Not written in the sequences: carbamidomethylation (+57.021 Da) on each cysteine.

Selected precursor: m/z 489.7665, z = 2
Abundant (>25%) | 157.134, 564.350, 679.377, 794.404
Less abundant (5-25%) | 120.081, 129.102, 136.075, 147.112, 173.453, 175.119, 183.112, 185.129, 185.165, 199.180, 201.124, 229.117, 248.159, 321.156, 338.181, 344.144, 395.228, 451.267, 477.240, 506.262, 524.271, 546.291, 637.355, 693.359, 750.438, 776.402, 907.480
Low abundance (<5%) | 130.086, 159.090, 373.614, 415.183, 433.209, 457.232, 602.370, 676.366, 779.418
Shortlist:
* ALDDIIYR: 0.99
Modified residues: none; Formula: C44H71N11O14; Mass error: +0.3 ppm; Share of listed intensity explained: 62%
Interpreted peaks: {"immonium Y": 136.075, "a2": 157.134, "y1": 175.119, "b2": 185.129, "y2-NH3": 321.156, "y2": 338.181, "internal-LDD": 344.144, "b4": 415.183, "y3": 451.267, "internal-LDDI": 457.232, "y4": 564.350, "y5": 679.377, "y6": 794.404, "y7": 907.480}
Likely interfering peptide: EVILEFTK (2+), giving y1 147.112, b2 229.117, y2 248.159, y3 395.228, y4 524.271, y5 637.355, y6 750.438

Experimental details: Sample species: Homo sapiens. Peptides were generated by digestion with trypsin. Acquired on Orbitrap Fusion with HCD.